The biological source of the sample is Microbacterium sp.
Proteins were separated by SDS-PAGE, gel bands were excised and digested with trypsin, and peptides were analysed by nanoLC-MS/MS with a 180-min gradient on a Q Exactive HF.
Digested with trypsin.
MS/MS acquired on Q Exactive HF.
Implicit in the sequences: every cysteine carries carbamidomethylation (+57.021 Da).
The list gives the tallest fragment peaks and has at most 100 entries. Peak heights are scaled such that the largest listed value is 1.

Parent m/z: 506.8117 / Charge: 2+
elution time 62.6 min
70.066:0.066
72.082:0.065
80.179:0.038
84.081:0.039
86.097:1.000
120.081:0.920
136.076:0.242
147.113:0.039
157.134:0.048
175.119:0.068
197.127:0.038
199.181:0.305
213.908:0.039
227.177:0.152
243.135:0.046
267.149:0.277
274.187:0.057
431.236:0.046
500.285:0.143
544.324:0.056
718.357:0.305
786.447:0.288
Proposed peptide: ILELLQGAR - 0.98
Formula: C45H81N13O13 | Mass error: +1.2 ppm | Explained intensity: 46% | Bonds covered: 4 of 8 | Precursor neutral mass: 1011.609 Da
Explained peaks: imm(L/I) (86.097), y1 (175.119), a2 (199.181), b2 (227.177), internal LE (243.135), y4 (431.236), y5 (544.324), y7 (786.447)